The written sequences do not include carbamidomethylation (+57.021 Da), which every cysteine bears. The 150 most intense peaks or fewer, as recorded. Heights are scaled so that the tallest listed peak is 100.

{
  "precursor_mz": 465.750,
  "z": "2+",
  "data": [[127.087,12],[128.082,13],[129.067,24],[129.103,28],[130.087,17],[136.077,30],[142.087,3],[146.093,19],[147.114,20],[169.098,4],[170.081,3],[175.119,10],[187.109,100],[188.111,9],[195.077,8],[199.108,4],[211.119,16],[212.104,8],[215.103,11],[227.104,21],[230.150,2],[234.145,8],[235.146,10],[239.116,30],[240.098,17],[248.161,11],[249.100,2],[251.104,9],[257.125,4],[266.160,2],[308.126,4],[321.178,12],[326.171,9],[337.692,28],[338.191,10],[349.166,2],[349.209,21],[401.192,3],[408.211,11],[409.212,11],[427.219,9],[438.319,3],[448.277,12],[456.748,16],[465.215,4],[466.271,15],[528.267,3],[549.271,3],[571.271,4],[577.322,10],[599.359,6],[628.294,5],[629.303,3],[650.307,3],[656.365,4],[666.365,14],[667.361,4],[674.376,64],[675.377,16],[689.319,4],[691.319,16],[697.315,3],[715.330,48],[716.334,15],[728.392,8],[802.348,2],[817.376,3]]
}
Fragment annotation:
- 147.11: y1 +K
- 248.16: y2 +T
- 349.21: y3 +T
- 448.28: y4 +V
- 577.32: y5 +E
- 674.38: y6 +P
- 337.69: y6++
- 257.13: b2 +QQ
- 129.10: y1-H2O
- 130.09: y1-NH3
- 230.15: y2-H2O
- 656.37: y6-H2O
- 239.12: b2-H2O
- 240.10: b2-NH3
- 456.75: p-H2O++
- 326.17: int. PEV
- 427.22: int. PEVT
- 528.27: int. PEVTT
- 338.19: y6++ 13C
- 675.38: y6 13C
Suggested sequence: QQPEVTTK
ID confidence: 99%
Modified residues: none | Calculated monoisotopic mass: 929.4818 Da | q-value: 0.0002 | Precursor neutral mass: 929.485 Da | Order not fixed by the main ion series: none

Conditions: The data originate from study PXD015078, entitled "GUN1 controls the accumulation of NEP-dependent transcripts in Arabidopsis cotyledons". Organism(s): Arabidopsis thaliana. Sample conditions: strain: Col-0; genotype: wild type; material: seedlings (cotyledons); treatment: lincomycin; time: 6 days after sowing; extract: soluble protein fraction. The proteins had been digested by trypsin. Recorded on Q Exactive.